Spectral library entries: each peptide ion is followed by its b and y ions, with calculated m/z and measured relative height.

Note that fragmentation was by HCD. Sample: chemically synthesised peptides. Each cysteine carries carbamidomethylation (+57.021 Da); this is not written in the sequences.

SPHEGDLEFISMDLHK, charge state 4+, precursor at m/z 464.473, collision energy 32
147.113   7.7 [y1]
161.579   0.3 [b3++]
185.092   1.9 [b2]
199.132   2.7 [y3++]
254.611   1.1 [b5++]
256.645   1.2 [y4++]
284.172   29.4 [y2]
312.125   11.7 [b6++]
322.151   6.8 [b3]
330.841   2.2 [y8+++]
365.681   26.0 [y6++]
368.667   3.4 [b7++]
397.256   16.1 [y3]
422.223   11.1 [y7++]
433.188   8.2 [b8++]
451.194   4.3 [b4]
495.758   7.9 [y8++]
506.722   2.7 [b9++]
508.215   3.3 [b5]
512.283   27.7 [y4]
557.600   0.4 [y14+++]
560.279   2.4 [y9++]
616.821   0.3 [y10++]
623.242   30.2 [b6]
643.323   22.4 [y5]
730.355   100.0 [y6]
736.326   24.3 [b7]
786.356   0.7 [b14++]
843.439   12.9 [y7]
865.369   23.7 [b8]
990.508   2.3 [y8]
1012.437   5.5 [b9]

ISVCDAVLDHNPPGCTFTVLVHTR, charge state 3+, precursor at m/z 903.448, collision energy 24
175.119   3.8 [y1]
201.123   22.1 [b2]
276.167   6.9 [y2]
300.192   4.8 [b3]
313.193   1.4 [y5++]
362.727   2.1 [y6++]
413.226   22.4 [y3]
413.251   1.8 [y7++]
460.222   5.4 [b4]
486.785   5.5 [y8++]
512.294   17.7 [y4]
537.309   6.6 [y9++]
575.249   7.9 [b5]
612.788   12.7 [b11++]
617.324   3.3 [y10++]
625.378   27.5 [y5]
646.286   3.5 [b6]
661.314   6.1 [b12++]
694.361   11.9 [y12++]
724.446   18.6 [y6]
738.351   2.1 [b14++]
742.888   100.0 [y13++]
745.355   8.8 [b7]
799.909   9.3 [y14++]
818.366   6.7 [b15++]
825.494   32.3 [y7]
858.439   2.0 [b8]
868.438   18.8 [y15++]
925.952   25.1 [y16++]
942.424   4.7 [b17++]
972.562   16.7 [y8]
973.466   4.5 [b9]
982.494   43.1 [y17++]
992.948   4.4 [b18++]
1032.028   22.9 [y18++]
1042.482   2.5 [b19++]
1067.547   28.4 [y19++]
1073.610   15.2 [y9]
1099.024   2.7 [b20++]
1125.060   30.7 [y20++]
1148.559   1.7 [b21++]
1205.076   51.5 [y21++]
1217.088   1.2 [b22++]
1224.568   31.6 [b11]
1233.641   5.2 [y10]
1254.610   32.0 [y22++]
1267.612   1.5 [b23++]
1290.662   7.0 [y11]
1298.126   17.4 [y23++]
1321.620   4.6 [b12]
1387.715   10.5 [y12]
1475.695   1.8 [b14]
1484.768   15.2 [y13]
1598.811   1.7 [y14]
1883.841   1.0 [b17]

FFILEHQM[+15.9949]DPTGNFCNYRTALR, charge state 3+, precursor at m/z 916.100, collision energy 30
175.119   14.3 [y1]
288.203   1.5 [y2]
295.144   52.4 [b2]
308.698   1.2 [y5++]
359.240   1.4 [y3]
408.228   22.9 [b3]
447.251   1.8 [y7++]
460.288   1.9 [y4]
521.312   4.6 [b4]
527.267   1.5 [y8++]
600.801   1.5 [y9++]
650.355   3.3 [b5]
686.333   3.9 [y11++]
688.321   1.9 [b11++]
736.857   1.8 [y12++]
785.383   100.0 [y13++]
787.414   9.9 [b6]
842.897   7.4 [y14++]
915.472   7.4 [b7]
980.444   7.6 [y16++]
1048.973   8.1 [y17++]
1170.036   3.1 [y19++]
1177.535   9.2 [b9]
1569.759   2.9 [y13]

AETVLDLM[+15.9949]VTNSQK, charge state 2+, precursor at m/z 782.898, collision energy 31
147.113   12.7 [y1]
201.087   50.5 [b2]
275.171   5.7 [y2]
302.135   71.1 [b3]
362.203   18.2 [y3]
401.203   26.0 [b4]
468.745   5.7 [y8++]
476.246   24.3 [y4]
514.287   5.2 [b5]
577.294   45.5 [y5]
582.800   9.8 [y10++]
629.314   7.2 [b6]
632.334   2.3 [y11++]
676.362   30.0 [y6]
682.858   1.8 [y12++]
742.398   7.0 [b7]
823.398   45.4 [y7]
889.434   1.7 [b8]
936.482   37.6 [y8]
988.502   11.5 [b9]
1051.509   100.0 [y9]
1164.593   86.2 [y10]
1263.661   11.7 [y11]
1364.709   10.1 [y12]

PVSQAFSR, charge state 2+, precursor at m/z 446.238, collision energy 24
175.119   1.1 [y1]
197.128   23.4 [b2]
262.151   1.5 [y2]
284.160   4.2 [b3]
304.661   0.2 [y5++]
348.177   0.3 [y6++]
409.219   4.1 [y3]
412.219   1.2 [b4]
480.257   7.9 [y4]
483.256   1.3 [b5]
608.315   7.6 [y5]
630.325   0.3 [b6]
695.347   100.0 [y6]
794.416   19.5 [y7]

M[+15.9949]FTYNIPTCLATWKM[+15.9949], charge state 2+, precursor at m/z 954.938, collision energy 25
166.053   1.2 [y1]
294.148   12.3 [y2]
295.111   16.5 [b2]
396.159   9.8 [b3]
480.228   7.7 [y3]
559.222   2.5 [b4]
562.267   0.5 [y9++]
581.275   11.5 [y4]
652.312   8.5 [y5]
673.265   10.7 [b5]
765.396   3.2 [y6]
786.349   48.0 [b6]
807.886   1.6 [y13++]
925.427   2.7 [y7]
984.450   0.5 [b8]
1026.475   2.1 [y8]
1123.527   100.0 [y9]
1144.480   0.7 [b9]
1236.612   10.0 [y10]
1257.564   1.9 [b10]
1328.601   2.9 [b11]
1350.654   10.5 [y11]
1429.649   1.8 [b12]
1513.718   6.3 [y12]
1614.766   3.3 [y13]